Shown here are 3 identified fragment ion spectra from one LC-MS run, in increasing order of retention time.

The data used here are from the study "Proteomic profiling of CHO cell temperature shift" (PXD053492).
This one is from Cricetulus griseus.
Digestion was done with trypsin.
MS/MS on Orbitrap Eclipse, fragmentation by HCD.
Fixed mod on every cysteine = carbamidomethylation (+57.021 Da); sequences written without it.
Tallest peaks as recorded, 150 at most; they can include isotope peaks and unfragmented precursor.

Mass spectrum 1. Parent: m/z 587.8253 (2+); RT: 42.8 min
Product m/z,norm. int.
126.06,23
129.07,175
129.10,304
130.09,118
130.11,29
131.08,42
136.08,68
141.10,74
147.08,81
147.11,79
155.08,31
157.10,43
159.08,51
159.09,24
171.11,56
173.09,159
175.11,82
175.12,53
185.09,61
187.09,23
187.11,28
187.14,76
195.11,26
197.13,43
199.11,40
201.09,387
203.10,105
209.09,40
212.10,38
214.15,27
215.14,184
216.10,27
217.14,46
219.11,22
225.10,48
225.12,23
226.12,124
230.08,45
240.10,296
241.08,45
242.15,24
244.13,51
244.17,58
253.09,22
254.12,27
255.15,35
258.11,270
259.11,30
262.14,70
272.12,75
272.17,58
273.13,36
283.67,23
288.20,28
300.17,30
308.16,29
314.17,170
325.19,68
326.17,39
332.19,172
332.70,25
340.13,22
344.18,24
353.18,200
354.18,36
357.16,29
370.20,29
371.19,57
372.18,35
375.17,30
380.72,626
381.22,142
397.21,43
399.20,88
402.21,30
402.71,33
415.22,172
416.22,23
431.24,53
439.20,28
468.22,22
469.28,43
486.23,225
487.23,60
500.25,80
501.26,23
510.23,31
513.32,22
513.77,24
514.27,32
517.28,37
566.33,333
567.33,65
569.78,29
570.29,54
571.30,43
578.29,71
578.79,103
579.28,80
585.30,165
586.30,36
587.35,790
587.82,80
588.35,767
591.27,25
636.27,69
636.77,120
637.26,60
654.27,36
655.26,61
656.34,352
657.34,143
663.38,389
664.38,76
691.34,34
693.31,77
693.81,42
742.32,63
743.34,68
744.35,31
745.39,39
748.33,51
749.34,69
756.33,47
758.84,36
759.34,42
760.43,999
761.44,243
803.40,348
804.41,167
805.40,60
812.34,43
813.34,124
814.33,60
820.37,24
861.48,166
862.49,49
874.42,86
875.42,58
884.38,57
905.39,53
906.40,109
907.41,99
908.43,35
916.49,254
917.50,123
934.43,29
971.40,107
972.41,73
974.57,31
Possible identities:
* AEITPPPPQPK [very strong]
Calculated mass: 1173.6394 Da
Peaks accounted for:
y1-H2O	129.10
y1-NH3	130.09
y1-H2O 13C	130.11
y1	147.11
a2	173.09
b2	201.09
y2	244.17
y5++	283.67
b3	314.17
y6++	332.19
y6++ 13C	332.70
internal EIT	344.18
y7++	380.72
y7++ 13C	381.22
b4-H2O	397.21
b4	415.22
b4 13C	416.22
y8++	431.24
y4	469.28
internal PPPPQ	517.28
y5	566.33
y5 13C	567.33
y6	663.38
y6 13C	664.38
y7	760.43
y7 13C	761.44
y8	861.48
y8 13C	862.49
y9	974.57

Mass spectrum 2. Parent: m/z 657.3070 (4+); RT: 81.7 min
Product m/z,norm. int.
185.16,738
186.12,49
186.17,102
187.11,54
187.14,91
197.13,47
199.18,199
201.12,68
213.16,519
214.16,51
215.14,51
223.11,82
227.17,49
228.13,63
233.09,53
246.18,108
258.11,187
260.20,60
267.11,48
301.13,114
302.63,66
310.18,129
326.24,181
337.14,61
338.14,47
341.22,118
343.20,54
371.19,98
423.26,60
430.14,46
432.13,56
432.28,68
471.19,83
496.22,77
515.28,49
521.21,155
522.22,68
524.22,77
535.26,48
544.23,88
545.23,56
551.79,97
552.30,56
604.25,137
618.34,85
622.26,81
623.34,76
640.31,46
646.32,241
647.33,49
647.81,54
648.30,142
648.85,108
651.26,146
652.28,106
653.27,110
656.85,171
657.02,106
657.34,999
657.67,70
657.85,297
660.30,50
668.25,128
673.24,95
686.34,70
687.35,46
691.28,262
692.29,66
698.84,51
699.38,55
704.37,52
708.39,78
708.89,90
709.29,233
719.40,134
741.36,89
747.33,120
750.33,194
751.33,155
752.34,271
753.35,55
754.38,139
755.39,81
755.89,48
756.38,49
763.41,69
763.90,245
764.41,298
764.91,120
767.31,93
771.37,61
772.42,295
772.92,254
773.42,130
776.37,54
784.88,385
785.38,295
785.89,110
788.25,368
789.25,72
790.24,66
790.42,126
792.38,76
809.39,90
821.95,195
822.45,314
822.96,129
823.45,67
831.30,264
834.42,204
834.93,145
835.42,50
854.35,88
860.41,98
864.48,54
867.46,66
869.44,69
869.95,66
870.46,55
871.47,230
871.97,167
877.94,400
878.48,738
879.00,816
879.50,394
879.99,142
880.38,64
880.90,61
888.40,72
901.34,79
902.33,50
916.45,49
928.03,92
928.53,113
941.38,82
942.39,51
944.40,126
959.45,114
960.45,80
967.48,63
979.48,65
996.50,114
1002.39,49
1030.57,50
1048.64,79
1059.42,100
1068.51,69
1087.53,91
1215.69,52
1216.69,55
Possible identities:
* HYGYTSYSVSNNEKEIMAEIYK [very strong]
Calculated mass: 2625.2057 Da
Peaks accounted for:
b2	301.13
b5-H2O++	302.63
y2	310.18
y3	423.26
b8-H2O++	471.19
b4	521.21
y4	552.30
b5-H2O	604.25
b5	622.26
y5	623.34
b6-H2O	691.28
b6	709.29
y12++	741.36
y6	754.38
y6 13C	755.39
y13-NH3++	776.37
y13++	784.88
y13++ 13C	785.38
y13++ 13C2	785.89
y14++	834.42
y14++ 13C	834.93
b7-H2O	854.35
y7	867.46
y15++	877.94
b15++	880.38
b8-H2O	941.38
b8-H2O 13C	942.39
y16++	959.45
y8-NH3	979.48
y8	996.50
Likely interfering peptide: LVLVQEAGKQEELVTAIK, charge 3, m/z 656.71; its peaks: b2 213.16, y2 260.20, b3 326.24, y4 432.28, y9 1030.57, y11 1215.69

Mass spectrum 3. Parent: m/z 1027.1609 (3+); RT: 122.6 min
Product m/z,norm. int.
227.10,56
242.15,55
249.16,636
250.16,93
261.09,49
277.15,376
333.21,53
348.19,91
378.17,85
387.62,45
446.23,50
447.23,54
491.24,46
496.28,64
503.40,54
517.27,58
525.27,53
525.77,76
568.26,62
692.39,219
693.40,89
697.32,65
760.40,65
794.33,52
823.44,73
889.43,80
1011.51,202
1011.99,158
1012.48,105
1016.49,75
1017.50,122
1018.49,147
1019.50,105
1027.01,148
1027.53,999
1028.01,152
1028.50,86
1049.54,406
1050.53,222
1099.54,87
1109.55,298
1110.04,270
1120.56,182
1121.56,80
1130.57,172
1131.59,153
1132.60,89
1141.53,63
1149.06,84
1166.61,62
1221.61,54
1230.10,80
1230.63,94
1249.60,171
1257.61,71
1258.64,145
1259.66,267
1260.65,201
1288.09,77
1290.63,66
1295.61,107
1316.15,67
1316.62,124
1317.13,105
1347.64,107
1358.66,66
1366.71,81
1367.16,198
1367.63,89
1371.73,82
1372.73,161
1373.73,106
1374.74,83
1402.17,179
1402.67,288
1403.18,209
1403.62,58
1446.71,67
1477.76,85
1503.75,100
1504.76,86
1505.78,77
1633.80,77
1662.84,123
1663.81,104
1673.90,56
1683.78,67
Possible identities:
* YLATGDFDGNLHIWNLEAPEMPVYSVK [strong]
Calculated mass: 3078.4797 Da
Peaks accounted for:
a2	249.16
a2 13C	250.16
b2	277.15
y3	333.21
b3	348.19
y4	496.28
y9++	525.27
y6	692.39
y6 13C	693.40
y7	823.44
y9	1049.54
y10	1120.56
y10 13C	1121.56
y21-NH3++	1221.61
y21++	1230.10
y11	1249.60
y23++	1316.15
y25++	1402.17
y25++ 13C	1402.67
y25++ 13C2	1403.18
y14	1662.84